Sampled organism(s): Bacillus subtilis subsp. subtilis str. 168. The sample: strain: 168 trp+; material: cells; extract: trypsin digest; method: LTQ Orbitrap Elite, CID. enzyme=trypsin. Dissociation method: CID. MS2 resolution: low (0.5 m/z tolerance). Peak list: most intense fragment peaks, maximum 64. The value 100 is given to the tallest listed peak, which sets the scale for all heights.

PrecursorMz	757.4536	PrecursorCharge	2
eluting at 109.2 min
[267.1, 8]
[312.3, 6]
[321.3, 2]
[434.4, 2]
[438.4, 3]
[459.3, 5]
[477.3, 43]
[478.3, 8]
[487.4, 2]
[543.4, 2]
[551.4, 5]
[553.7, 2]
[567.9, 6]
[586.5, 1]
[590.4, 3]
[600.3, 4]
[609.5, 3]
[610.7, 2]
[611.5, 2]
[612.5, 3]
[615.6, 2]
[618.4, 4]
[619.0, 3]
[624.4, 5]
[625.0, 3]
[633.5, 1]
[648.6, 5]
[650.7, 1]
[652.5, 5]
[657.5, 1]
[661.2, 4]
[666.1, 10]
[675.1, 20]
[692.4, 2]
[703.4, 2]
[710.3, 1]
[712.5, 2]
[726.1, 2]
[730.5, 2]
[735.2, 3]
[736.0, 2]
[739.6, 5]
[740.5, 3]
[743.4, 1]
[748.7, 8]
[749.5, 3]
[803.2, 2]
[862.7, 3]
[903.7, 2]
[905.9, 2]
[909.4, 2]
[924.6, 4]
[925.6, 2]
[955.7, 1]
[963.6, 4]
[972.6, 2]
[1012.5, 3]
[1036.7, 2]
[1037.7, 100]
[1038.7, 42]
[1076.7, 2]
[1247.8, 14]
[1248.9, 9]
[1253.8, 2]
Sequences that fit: {"KPIVITGSQIPITF": 0.99}
Modifications: none | Chemical formula: C72H120N16O19 | Monoisotopic mass: 1512.8916 Da | Precursor error: +0.7 ppm | From protein: L-asparaginase 1 (ansA, P26900) | Taxon: Bacillus subtilis | Neutral mass: 1512.893 Da
Identified fragments: 267.1 y2; 438.4 b4; 459.3 y4-H2O; 477.3 y4; 478.3 y4 isotope; 551.4 b5; 590.4 y5; 652.5 b6; 666.1 b13-H2O 2+; 675.1 b13 2+; 862.7 y8; 924.6 b9; 925.6 b9 isotope; 963.6 y9; 1037.7 b10; 1038.7 b10 isotope; 1247.8 b12; 1248.9 b12 isotope